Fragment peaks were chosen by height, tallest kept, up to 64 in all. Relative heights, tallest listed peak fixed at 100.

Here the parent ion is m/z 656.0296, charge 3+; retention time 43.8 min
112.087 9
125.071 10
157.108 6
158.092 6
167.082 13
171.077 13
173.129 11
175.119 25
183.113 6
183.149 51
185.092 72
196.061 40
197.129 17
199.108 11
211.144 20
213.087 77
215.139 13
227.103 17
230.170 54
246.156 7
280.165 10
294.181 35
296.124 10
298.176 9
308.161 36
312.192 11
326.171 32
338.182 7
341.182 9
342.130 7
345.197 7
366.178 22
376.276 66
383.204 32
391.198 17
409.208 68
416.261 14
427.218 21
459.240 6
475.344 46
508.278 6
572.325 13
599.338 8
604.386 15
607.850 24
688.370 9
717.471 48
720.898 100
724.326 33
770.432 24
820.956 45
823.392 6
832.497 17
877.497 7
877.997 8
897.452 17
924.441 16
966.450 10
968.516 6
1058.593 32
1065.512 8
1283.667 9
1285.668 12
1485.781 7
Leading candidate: DPITVPERPEDLEVK[TMT6plex], firm, 99%
Formula: C84[13C]4H145N20[15N]O29 | Calculated monoisotopic mass: 1965.0622 Da | Error: +2.4 ppm | Backbone bonds with an ion: 11 of 14 | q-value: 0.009 | Protein match: Titin (Ttn, A2ASS6) | Protein positions: 18501-18515 | Species: Mus musculus | Precursor neutral mass: 1965.067 Da | Residues the ladder does not order: D1-P2, P6-E7, P9-E10
Fragment matches:
- imm. R-NH3, 112.087
- int(PI-CO), 183.149
- a2, 185.092
- int(VP), 197.129
- int(PE-CO), 199.108
- int(PI), 211.144
- b2, 213.087
- int(IT), 215.139
- int(PE), 227.103
- whole tag, 230.170
- y3-NH3²⁺, 294.181
- a3, 298.176
- b3-H2O, 308.161
- int(PIT), 312.192
- b3, 326.171
- int(PED), 342.130
- y1, 376.276
- int(PER), 383.204
- b4-H2O, 409.208
- b4, 427.218
- y2, 475.344
- b5-H2O, 508.278
- y8-NH3²⁺, 599.338
- y3, 604.386
- y8²⁺, 607.850
- y4, 717.471
- y10²⁺, 720.898
- int(PERPED), 724.326
- y11²⁺, 770.432
- y12²⁺, 820.956
- y5, 832.497
- y13²⁺, 877.497
- y13²⁺ iso1, 877.997
- y7, 1058.593

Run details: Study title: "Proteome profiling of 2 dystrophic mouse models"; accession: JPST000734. The sample derives from Mus musculus. Proteins were proteolysed with trypsin. For these measurements the instrument was Q Exactive and fragmentation was done by HCD.